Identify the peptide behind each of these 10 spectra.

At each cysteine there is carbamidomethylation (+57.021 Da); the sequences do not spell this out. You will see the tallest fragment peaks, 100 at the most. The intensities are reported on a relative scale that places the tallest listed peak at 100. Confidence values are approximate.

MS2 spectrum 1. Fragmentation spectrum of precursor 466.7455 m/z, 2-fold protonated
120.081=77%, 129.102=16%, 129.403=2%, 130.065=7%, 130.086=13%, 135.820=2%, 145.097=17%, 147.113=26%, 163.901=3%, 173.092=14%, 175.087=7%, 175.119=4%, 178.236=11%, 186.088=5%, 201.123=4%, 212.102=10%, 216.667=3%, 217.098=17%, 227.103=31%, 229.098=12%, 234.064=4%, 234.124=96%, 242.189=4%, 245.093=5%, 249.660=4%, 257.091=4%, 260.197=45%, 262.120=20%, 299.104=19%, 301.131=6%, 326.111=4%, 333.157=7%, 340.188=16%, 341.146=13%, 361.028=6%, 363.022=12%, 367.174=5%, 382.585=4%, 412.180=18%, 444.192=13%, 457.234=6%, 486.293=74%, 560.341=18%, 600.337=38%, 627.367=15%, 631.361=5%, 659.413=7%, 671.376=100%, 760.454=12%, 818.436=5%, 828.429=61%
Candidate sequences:
1. NFANPEIK (0.99)
What each peak is: 671.376 y_6, 234.124 a_2, 120.081 imm. F, 486.293 y_4, 260.197 y_2, 600.337 y_5, 227.103 int PE, 147.113 y_1, 262.120 b_2, 340.188 int PEI, 129.102 y_1-H2O, 130.086 y_1-NH3, 341.146 int NPE, 212.102 int NP, 333.157 b_3, 818.436 y_7, 245.093 b_2-NH3, 186.088 int AN, 242.189 y_2-H2O

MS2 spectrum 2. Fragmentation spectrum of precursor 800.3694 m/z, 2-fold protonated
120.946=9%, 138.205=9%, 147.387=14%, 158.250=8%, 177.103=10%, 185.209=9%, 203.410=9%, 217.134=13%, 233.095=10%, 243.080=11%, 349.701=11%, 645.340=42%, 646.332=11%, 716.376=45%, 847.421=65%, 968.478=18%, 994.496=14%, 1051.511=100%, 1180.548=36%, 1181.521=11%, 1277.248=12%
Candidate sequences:
1. GFGGTEGFMAPEIMR (0.90)
What each peak is: 1051.511 y_9, 847.421 y_7, 716.376 y_6, 645.340 y_5, 1180.548 y_10, 994.496 y_8, 177.103 a_2

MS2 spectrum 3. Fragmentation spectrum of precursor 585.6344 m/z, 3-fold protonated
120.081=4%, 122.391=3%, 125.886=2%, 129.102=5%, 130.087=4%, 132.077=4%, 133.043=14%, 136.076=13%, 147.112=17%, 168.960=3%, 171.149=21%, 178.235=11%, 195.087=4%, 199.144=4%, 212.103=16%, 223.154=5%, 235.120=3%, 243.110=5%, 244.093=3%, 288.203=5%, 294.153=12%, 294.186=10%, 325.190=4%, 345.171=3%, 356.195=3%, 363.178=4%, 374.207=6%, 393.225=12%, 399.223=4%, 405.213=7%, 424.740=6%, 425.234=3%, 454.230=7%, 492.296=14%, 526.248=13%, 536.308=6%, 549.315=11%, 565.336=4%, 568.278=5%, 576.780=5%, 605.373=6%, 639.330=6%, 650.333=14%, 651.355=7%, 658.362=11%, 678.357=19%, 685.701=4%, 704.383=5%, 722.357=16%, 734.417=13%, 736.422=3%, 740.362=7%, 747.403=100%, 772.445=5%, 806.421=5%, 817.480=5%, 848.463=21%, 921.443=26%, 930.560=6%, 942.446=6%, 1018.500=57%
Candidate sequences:
1. VVGHVLENCPNLEFK (0.99)
What each peak is: 747.403 y_6, 848.463 b_8, 171.149 a_2, 147.112 y_1, 722.357 b_13-H2O(2+), 212.103 int PN, 133.043 imm. C(cam), 492.296 b_5, 734.417 b_7, 294.153 int VGH, 393.225 b_4, 294.186 y_2, 454.230 y_7(2+), 405.213 y_3-H2O, 374.207 y_6(2+), 605.373 b_6, 536.308 y_4, 424.740 b_8(2+), 129.102 y_1-H2O, 120.081 imm. F, 199.144 b_2, 130.087 y_1-NH3, 195.087 int GH, 325.190 int PNL, 244.093 int EN

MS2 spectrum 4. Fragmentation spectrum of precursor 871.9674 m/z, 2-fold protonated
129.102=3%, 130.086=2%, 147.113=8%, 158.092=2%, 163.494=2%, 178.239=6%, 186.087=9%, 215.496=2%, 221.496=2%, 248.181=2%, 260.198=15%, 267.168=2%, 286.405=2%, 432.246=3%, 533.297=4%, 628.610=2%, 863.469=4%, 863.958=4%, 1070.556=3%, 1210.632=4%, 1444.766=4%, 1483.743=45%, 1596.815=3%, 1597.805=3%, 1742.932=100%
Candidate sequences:
1. NAIDDAIREVLTGDLK (0.90)
What each peak is: 1742.932 precursor, 1483.743 b_14, 260.198 y_2, 186.087 b_2, 147.113 y_1, 1444.766 y_13, 533.297 y_5, 432.246 y_4, 1596.815 b_15, 129.102 y_1-H2O, 158.092 a_2, 130.086 y_1-NH3

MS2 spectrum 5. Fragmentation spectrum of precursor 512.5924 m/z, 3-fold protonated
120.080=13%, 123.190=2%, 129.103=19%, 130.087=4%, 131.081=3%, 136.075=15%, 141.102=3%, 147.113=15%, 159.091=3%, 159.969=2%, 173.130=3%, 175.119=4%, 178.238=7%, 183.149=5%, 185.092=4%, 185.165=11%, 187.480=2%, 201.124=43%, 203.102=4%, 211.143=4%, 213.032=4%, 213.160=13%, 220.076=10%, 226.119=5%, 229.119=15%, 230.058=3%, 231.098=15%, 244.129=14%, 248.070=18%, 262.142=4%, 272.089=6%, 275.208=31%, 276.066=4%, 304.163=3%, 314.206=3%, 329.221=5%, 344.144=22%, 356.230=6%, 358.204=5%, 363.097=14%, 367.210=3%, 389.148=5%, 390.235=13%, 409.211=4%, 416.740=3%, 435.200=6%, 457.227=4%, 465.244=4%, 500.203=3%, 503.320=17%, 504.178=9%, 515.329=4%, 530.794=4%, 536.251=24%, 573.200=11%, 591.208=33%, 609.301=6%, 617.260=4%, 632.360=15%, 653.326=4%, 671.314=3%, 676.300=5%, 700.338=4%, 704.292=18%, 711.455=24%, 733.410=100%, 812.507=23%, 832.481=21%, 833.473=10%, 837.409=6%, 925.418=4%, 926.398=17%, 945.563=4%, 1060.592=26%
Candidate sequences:
1. SCDIDLVTEIDKK (0.99)
What each peak is: 733.410 y_6, 201.124 int VT, 591.208 b_5, 275.208 y_2, 1060.592 y_9, 344.144 int DID, 832.481 y_7, 129.103 y_1-H2O, 248.070 b_2, 704.292 b_6, 503.320 y_4, 229.119 int DI, 147.113 y_1, 632.360 y_5, 231.098 int TE, 363.097 b_3, 244.129 int DK, 213.160 int LV, 390.235 y_3, 185.165 int LV-CO, 573.200 b_5-H2O, 220.076 a_2, 504.178 int CDID, 676.300 a_6, 389.148 int CDI, 358.204 y_6-H2O(2+), 530.794 y_9(2+), 130.087 y_1-NH3, 945.563 y_8, 457.227 int DIDL, 203.102 int TE-CO, 276.066 int CD, 367.210 y_6(2+), 314.206 int LVT, 230.058 b_2-H2O, 416.740 y_7(2+), 173.130 int VT-CO

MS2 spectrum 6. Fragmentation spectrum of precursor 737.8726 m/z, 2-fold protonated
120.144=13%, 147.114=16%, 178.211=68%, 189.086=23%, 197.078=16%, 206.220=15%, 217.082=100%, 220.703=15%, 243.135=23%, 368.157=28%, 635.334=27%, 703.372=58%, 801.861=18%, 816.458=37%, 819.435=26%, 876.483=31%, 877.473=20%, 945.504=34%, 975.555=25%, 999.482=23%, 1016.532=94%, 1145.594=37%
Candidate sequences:
1. SELEAEINNQTVK (0.99)
What each peak is: 217.082 b_2, 1016.532 y_9, 703.372 y_6, 1145.594 y_10, 816.458 y_7, 945.504 y_8, 189.086 a_2, 243.135 int EL, 147.114 y_1

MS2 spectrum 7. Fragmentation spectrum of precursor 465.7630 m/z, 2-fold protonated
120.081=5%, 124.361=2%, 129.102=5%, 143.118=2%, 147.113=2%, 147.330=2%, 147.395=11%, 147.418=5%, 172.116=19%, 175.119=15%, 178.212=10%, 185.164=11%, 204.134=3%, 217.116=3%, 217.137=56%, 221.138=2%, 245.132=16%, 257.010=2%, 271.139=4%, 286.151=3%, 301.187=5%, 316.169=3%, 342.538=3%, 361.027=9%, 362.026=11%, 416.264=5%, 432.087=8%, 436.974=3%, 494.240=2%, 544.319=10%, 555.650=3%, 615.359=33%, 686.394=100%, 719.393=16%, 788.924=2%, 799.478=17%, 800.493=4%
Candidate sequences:
1. MLAAQIQR (0.99)
What each peak is: 686.394 y_6, 217.137 a_2, 615.359 y_5, 799.478 y_7, 245.132 b_2, 175.119 y_1, 544.319 y_4, 416.264 y_3, 271.139 int AAQ, 286.151 y_2-NH3, 316.169 b_3

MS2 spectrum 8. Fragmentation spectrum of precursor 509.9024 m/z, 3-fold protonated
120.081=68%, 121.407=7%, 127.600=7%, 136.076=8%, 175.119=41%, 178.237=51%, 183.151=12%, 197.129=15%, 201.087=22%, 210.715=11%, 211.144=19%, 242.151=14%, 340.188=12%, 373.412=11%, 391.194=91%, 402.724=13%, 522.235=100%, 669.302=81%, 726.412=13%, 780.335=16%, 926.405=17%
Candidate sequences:
1. SALQMAEQFMSER (0.90)
What each peak is: 522.235 y_4, 391.194 y_3, 669.302 y_5, 120.081 imm. F, 175.119 y_1, 201.087 int AE, 926.405 y_7, 780.335 y_6-NH3, 242.151 int LQ

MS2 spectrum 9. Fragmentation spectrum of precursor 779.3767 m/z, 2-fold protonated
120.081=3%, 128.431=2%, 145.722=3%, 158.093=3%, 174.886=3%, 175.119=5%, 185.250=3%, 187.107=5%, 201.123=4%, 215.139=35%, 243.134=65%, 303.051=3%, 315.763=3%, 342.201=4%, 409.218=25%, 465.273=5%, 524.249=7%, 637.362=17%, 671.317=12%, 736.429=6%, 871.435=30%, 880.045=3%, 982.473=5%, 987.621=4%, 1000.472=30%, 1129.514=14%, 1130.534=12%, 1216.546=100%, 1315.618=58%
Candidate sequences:
1. LEVSEESLFDSFR (0.99)
What each peak is: 1216.546 y_10, 243.134 b_2, 1315.618 y_11, 215.139 a_2, 871.435 y_7, 1000.472 y_8, 409.218 y_3, 1129.514 y_9, 671.317 y_5, 524.249 y_4, 175.119 y_1, 187.107 int VS, 982.473 y_8-H2O, 201.123 int SL, 342.201 b_3, 158.093 y_1-NH3, 120.081 imm. F

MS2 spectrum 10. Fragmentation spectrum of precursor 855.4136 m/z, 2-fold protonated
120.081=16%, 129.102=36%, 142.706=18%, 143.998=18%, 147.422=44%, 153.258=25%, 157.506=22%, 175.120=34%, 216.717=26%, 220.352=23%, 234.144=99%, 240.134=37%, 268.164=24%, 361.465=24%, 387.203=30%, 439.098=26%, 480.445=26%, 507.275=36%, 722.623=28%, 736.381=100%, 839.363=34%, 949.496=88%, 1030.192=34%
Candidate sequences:
1. (pyro)-QKFENMNVTQSSVSK (0.90)
What each peak is: 736.381 y_7, 234.144 y_2, 949.496 y_9, 240.134 b_2, 507.275 y_5, 129.102 y_1-H2O, 387.203 b_3, 120.081 imm. F

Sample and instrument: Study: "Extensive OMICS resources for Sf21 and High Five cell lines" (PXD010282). The study's record names Spodoptera frugiperda and Trichoplusia ni. The protein sample was treated with trypsin for digestion. Peaks come from MaxQuant's processed lists, in which most multiply charged fragments are given as 1+.